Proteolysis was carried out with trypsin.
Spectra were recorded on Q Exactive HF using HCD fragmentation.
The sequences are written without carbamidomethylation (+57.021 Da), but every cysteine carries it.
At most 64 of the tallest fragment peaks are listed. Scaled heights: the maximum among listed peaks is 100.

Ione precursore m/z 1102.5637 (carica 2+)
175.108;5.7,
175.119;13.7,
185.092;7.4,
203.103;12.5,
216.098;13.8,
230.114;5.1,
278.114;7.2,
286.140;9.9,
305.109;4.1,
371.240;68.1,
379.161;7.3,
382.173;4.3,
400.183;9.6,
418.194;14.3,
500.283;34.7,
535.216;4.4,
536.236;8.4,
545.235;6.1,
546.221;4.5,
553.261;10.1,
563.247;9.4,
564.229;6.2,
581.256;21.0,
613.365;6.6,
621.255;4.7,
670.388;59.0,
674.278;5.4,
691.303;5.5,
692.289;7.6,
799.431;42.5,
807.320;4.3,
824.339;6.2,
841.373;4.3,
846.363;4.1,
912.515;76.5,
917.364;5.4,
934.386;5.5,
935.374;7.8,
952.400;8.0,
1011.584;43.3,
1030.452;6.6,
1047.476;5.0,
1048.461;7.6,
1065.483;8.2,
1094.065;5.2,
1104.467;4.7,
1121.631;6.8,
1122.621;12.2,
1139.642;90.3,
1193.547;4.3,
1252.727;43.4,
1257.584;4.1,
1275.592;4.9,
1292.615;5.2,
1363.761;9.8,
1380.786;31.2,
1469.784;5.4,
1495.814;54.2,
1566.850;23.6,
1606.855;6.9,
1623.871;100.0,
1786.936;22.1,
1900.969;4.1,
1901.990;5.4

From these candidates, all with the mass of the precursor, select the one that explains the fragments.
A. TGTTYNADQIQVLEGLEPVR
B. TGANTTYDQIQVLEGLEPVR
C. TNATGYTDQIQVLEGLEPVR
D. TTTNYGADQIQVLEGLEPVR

Selected: D, TTTNYGADQIQVLEGLEPVR.

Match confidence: 99%
Fragment assignments:
175.108	a(2)
175.119	y(1)
185.092	b(2)-18
203.103	b(2)
216.098	int TN
278.114	int NY
286.140	b(3)-18
371.240	y(3)
379.161	int TNY
400.183	b(4)-18
418.194	b(4)
500.283	y(4)
553.261	a(5)
563.247	b(5)-18
564.229	b(5)-17
581.256	b(5)
613.365	y(5)
621.255	b(6)-17
670.388	y(6)
691.303	b(7)-18
692.289	b(7)-17
799.431	y(7)
807.320	b(8)-17
824.339	b(8)
912.515	y(8)
934.386	b(9)-18
935.374	b(9)-17
952.400	b(9)
1011.584	y(9)
1047.476	b(10)-18
1048.461	b(10)-17
1065.483	b(10)
1121.631	y(10)-18
1122.621	y(10)-17
1139.642	y(10)
1193.547	b(11)
1252.727	y(11)
1275.592	b(12)-17
1292.615	b(12)
1363.761	y(12)-17
1380.786	y(12)
1495.814	y(13)
1566.850	y(14)
1606.855	y(15)-17
1623.871	y(15)
1786.936	y(16)
1900.969	y(17)